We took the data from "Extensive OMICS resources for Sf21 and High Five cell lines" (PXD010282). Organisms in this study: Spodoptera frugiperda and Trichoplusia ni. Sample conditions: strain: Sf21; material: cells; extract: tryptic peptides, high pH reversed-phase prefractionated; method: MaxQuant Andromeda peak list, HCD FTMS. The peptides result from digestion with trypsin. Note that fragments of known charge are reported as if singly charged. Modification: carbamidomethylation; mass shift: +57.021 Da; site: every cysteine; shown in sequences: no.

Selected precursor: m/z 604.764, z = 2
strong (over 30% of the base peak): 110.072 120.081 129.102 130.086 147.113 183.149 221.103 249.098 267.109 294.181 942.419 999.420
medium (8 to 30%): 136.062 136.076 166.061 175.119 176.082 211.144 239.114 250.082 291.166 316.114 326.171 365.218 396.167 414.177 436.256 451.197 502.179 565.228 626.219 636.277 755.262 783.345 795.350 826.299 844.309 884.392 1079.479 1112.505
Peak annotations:
147.113 → y(1) +K
294.181 → y(2) +F
365.218 → y(3) +A
436.256 → y(4) +A
795.350 → y(7) +DDE
942.419 → y(8) +F
1079.479 → y(9) +H
267.109 → b(2) +EH
414.177 → b(3) +F
844.309 → b(7)
129.102 → y(1)-H2O
130.086 → y(1)-NH3
249.098 → b(2)-H2O
396.167 → b(3)-H2O
626.219 → b(5)-H2O
755.262 → b(6)-H2O
826.299 → b(7)-H2O
239.114 → a(2)
316.114 → int DEA
110.072 → immonium H
120.081 → immonium F
Call: EHFDDEAAFK
Probability: 0.99
Also possible: -
Explained intensity: 60%
Bonds covered: 7 of 9
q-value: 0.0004
Measured neutral mass: 1207.513 Da
Cleavage: one end was not made by the enzyme
Residues whose order the peaks leave open: D4-E6